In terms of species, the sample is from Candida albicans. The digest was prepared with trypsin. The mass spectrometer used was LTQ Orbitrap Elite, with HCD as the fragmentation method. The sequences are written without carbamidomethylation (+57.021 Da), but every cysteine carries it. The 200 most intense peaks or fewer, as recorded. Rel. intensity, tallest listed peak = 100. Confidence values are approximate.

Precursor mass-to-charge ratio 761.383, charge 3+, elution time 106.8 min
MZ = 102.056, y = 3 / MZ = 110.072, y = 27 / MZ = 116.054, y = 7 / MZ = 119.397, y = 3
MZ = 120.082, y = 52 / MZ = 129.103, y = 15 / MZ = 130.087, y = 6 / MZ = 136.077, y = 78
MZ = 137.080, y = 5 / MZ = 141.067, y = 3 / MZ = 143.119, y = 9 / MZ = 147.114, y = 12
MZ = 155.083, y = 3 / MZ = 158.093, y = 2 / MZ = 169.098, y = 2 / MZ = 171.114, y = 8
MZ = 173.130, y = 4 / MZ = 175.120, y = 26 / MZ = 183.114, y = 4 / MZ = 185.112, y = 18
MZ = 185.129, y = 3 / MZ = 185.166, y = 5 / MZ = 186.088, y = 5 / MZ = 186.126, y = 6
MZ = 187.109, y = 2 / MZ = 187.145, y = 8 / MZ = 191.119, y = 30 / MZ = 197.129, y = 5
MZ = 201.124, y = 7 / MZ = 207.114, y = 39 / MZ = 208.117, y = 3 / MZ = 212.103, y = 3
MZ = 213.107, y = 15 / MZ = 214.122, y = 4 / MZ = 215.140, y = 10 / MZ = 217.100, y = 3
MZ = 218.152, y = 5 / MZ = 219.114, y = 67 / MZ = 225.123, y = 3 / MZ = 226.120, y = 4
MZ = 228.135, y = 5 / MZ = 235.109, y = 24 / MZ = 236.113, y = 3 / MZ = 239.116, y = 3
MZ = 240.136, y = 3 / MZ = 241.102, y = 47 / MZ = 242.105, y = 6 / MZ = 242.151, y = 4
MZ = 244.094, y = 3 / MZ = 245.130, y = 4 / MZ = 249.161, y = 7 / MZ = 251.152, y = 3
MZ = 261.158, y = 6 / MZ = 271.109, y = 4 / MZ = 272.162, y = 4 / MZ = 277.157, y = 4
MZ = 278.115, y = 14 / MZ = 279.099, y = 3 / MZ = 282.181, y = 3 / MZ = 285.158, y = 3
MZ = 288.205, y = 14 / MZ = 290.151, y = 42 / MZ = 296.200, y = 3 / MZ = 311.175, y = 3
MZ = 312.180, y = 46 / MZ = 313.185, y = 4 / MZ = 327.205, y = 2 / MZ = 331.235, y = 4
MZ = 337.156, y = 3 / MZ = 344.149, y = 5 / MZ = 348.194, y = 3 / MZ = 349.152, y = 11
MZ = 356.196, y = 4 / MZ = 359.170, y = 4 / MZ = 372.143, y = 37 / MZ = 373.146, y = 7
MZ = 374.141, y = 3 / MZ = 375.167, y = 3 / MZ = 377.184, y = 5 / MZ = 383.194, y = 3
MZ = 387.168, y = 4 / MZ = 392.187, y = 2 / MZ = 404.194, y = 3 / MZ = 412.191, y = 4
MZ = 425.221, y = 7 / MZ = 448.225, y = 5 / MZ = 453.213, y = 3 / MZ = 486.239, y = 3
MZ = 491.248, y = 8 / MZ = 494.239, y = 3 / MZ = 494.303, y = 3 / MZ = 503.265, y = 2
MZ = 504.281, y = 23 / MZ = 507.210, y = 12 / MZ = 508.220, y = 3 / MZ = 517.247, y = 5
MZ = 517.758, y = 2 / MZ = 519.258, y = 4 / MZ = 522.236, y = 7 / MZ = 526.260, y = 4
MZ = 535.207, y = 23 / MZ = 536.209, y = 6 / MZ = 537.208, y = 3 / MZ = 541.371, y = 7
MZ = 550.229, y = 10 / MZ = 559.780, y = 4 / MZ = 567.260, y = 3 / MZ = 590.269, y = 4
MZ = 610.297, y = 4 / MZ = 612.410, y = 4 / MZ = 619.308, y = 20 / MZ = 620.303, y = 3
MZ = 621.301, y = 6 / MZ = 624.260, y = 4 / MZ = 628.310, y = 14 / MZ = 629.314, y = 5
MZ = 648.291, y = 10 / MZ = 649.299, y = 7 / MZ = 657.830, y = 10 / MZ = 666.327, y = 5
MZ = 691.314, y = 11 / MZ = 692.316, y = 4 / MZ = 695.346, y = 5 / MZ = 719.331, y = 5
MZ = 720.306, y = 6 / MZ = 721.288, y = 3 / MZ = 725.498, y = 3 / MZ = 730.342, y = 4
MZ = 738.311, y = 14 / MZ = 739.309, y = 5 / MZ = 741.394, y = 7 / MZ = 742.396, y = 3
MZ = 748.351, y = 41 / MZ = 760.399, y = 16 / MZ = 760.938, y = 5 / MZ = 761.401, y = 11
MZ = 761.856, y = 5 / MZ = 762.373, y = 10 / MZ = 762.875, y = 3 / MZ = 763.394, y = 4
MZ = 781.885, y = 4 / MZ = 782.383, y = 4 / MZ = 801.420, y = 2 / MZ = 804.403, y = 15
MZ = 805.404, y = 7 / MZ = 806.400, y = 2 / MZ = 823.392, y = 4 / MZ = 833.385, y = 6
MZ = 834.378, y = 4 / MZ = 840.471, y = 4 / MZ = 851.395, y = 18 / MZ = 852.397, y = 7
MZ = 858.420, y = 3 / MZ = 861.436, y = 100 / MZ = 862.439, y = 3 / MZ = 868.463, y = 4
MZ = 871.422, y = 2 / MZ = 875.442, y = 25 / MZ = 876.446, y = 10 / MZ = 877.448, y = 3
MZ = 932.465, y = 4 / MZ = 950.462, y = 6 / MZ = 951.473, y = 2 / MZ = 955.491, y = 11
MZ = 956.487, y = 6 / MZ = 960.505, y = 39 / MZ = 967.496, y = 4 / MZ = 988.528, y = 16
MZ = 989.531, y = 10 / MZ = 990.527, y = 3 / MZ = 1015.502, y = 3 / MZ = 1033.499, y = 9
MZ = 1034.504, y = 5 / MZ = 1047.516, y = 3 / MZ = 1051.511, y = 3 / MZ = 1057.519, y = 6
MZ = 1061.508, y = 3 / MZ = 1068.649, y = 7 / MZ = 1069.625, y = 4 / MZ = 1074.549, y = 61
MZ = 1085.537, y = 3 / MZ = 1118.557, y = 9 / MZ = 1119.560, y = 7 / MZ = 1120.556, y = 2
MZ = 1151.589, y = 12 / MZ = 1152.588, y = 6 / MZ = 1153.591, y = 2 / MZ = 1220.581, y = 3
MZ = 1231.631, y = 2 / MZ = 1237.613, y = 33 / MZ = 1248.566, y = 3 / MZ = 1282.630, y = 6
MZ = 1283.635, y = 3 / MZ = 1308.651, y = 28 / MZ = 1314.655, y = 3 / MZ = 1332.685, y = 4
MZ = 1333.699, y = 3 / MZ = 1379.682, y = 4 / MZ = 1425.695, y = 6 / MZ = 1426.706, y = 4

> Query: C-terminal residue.
K, lysine.

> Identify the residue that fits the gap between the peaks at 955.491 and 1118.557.
A residue mass of 163.063, that of tyrosine (Y), matches the observed gap of 163.066.

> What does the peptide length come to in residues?
Its length is 19 residues.

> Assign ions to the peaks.
147.114  y1
261.158  y2
491.248  y4
628.310  y5
741.394  y6
955.491  y8
1118.557  y9
559.780  y9++
1231.631  y10
1332.685  y11
738.311  b6
851.395  b7
950.462  b8
1051.511  b9
526.260  b9++
129.103  y1-H2O
130.087  y1-NH3
610.297  y5-H2O
225.123  b2-H2O
720.306  b6-H2O
721.288  b6-NH3
833.385  b7-H2O
1033.499  b9-H2O
102.056  a1
215.140  a2
110.072  immonium H
136.077  immonium Y
137.080  immonium Y 13C
629.314  y5 13C
739.309  b6 13C
742.396  y6 13C
852.397  b7 13C
951.473  b8 13C
956.487  y8 13C
1034.504  b9-H2O 13C
1119.560  y9 13C
1120.556  y9 13C2
1333.699  y11 13C

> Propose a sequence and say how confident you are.
ELDHENIVTLYDVIHTENK (99%)

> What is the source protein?
Negative regulator of the PHO system (PHO85, Q9HGY5), residues 60 to 78; it is shared, with other genes numbering 1.

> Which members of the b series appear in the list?
b6, b7, b8 and b9.

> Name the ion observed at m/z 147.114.
Identity of m/z 147.114: y1 - the last residue (K), charge 1+.

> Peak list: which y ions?
y1, y2, y4, y5, y6, y8, y9, y10 and y11.